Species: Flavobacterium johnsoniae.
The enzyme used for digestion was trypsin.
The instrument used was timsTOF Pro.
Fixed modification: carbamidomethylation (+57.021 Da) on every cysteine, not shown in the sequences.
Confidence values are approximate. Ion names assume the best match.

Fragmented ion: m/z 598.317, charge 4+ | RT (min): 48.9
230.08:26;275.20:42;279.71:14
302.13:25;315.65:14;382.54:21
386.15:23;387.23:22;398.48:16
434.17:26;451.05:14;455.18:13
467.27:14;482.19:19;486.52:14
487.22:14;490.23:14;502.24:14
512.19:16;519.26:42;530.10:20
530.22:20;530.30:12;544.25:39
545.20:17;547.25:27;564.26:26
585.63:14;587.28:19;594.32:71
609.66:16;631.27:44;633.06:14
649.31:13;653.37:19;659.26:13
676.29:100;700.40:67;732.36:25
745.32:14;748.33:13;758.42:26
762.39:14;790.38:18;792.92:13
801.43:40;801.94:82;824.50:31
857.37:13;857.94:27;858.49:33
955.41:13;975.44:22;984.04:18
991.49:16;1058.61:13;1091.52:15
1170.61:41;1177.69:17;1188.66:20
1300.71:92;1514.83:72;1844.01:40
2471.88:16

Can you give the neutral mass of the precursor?
By the relation M = (m/z − 1.00728) × 4, M is 2389.239 Da.

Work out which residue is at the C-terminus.
K (lysine).

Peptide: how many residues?
21 residues.

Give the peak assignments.
279.71 [y(5)++] | 434.17 [b(4)+] | 467.27 [y(12)+++] | 490.23 [int(FNDI)] | 519.26 [a(5)+] | 530.22 [b(5)-NH3+] | 547.25 [b(5)+] | 594.32 [y(10)++] | 659.26 [b(6)-NH3+] | 676.29 [b(6)+] | 700.40 [y(12)++] | 792.92 [y(14)-NH3++] | 801.43 [y(14)++] | 824.50 [y(7)+] | 1058.61 [y(9)+] | 1170.61 [y(10)-NH3+] | 1300.71 [y(11)+] | 1514.83 [y(13)+] | 1844.01 [y(16)+]

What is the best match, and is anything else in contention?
{"GFNDIEISDVIEAYHEVAIKK": "99%"}

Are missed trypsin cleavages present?
1, C-terminal to K20.

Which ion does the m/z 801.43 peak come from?
The ion at m/z 801.43 is y(14)++, corresponding to the last 14 residues (SDVIEAYHEVAIKK), charge 2+.

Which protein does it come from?
Translation initiation factor IF-2 (infB, A5FJF9), residues 933 to 953.

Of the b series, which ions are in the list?
b4, b5 and b6.